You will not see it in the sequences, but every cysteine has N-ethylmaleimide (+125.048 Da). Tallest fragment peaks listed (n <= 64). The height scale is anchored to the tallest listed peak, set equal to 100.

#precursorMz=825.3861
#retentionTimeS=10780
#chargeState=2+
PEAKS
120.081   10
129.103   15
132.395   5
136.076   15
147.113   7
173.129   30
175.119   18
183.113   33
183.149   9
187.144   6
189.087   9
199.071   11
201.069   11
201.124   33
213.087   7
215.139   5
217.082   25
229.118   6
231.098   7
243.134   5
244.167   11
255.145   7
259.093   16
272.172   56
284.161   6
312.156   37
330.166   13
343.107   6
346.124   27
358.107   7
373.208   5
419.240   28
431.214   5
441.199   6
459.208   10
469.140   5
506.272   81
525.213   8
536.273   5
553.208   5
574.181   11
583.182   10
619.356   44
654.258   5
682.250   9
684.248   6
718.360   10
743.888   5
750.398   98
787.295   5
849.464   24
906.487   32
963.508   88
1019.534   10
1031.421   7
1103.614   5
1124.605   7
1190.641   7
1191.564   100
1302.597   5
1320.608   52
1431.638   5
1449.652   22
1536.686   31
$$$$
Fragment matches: y1 = 175.119 | y2 = 272.172 | y3 = 419.240 | y4 = 506.272 | y5 = 619.356 | y6 = 750.398 | y7 = 849.464 | y8 = 906.487 | y9 = 963.508 | y10 = 1191.564 | y11 = 1320.608 | y12 = 1449.652 | y13 = 1536.686 | b2 = 201.124 | b3 = 330.166 | b4 = 459.208 | b9 = 1031.421 | y2-NH3 = 255.145 | y11-H2O = 1302.597 | y12-H2O = 1431.638 | b2-H2O = 183.113 | b3-H2O = 312.156 | b4-H2O = 441.199 | a2 = 173.129 | a4 = 431.214 | internal SE-CO = 189.087 | internal SE-H2O = 199.071 | internal SE = 217.082 | internal EE-CO = 231.098 | internal EE = 259.093 | internal CGG = 343.107 | internal SEE = 346.124 | internal EC = 358.107 | internal SEEC = 574.181 | imm(F) = 120.081
Sequence: ISEECGGVMISFPR, 0.99
PTMs: only the fixed ones; Chemical formula: C71H112N18O23S2; Monoisotopic mass: 1648.7589 Da; Mass error: -0.8 ppm; Share of listed intensity explained: 82%; Cleavages seen: 13 of 13; Protein: Drosophila dodeca-satellite protein 1 (Dp1, Q9U982); Order not shown by the fragments: none

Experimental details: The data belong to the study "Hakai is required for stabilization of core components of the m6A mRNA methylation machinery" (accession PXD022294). This sample is of Drosophila melanogaster origin. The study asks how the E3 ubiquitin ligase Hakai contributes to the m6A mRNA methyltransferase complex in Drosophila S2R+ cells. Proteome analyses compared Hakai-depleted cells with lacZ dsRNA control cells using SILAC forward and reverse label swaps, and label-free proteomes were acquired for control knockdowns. The sample: strain: S2R+; material: cells; genotype: control knockdown (lacZ dsRNA). Enzymatic digestion was performed using trypsin. Mass spectrometer: Q Exactive Plus. Fragmentation method: HCD.